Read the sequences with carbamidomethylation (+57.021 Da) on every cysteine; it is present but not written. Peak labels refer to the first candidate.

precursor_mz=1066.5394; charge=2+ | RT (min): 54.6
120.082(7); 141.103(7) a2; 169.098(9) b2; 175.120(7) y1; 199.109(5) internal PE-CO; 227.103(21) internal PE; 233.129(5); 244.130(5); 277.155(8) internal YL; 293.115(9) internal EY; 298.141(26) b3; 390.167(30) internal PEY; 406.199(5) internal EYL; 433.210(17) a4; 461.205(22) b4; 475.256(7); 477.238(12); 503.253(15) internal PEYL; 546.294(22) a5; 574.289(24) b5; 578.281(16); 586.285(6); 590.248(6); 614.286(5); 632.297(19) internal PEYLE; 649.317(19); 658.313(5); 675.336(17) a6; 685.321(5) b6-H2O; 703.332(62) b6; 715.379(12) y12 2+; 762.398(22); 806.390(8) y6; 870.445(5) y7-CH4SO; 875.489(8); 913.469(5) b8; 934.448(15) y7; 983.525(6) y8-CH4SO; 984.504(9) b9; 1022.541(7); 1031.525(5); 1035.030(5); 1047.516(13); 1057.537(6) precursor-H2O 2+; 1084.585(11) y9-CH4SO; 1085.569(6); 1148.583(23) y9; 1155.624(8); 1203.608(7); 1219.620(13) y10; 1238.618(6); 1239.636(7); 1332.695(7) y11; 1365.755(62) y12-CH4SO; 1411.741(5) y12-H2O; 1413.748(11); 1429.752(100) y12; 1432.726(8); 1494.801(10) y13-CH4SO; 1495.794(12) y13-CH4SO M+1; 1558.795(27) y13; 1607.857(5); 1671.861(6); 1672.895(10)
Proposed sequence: APEYLEPLATLQENM[+15.9949]QIR
P(correct): 99%
PTMs: oxidation on M15; Precursor mass error: +1.1 ppm; Backbone bonds with an ion: 11 of 17; Source protein: Breast cancer metastasis-suppressor 1-like protein (BRMS1L, Q5PSV4); Residues: 99-116; Organism: Homo sapiens; Precursor neutral mass: 2131.064 Da

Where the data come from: Source organism: Homo sapiens. Protein cleavage by trypsin. Acquired with HCD fragmentation.